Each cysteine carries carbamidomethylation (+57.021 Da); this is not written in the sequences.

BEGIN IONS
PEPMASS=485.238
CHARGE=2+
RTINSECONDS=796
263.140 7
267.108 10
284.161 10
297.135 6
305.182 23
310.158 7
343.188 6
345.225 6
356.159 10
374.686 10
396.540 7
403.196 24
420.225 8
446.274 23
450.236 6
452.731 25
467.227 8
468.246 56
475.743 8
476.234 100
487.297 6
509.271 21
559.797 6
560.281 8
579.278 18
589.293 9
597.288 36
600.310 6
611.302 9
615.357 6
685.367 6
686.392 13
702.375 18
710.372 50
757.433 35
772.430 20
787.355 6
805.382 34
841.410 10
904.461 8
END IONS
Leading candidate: QMLEYGTK
Est. probability: 0.99
Calculated monoisotopic mass: 968.4637 Da | Cleavages seen: 5 of 7 | Taxon: Myxococcus xanthus | Precursor neutral mass: 968.461 Da
Ions assigned: y3 at 305.182, y4-H2O at 450.236, y4 at 468.246, prec-H2O^2 at 476.234, y5-H2O at 579.278, y5 at 597.288, y6 at 710.372, y7 at 841.410

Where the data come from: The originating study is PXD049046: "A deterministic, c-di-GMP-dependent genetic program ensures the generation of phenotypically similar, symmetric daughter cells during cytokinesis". Species: Myxococcus xanthus. Experimental condition: material: cells; treatment: biotin 100 µM and cephalexin 35 µg/ml; time: 4 h; medium: 1% CTT liquid medium; extract: streptavidin enrichment of biotinylated proteins, on-bead tryptic digest. Digestion of the proteins employed trypsin. Tandem mass spectra were obtained on Orbitrap Exploris 480 by means of HCD fragmentation.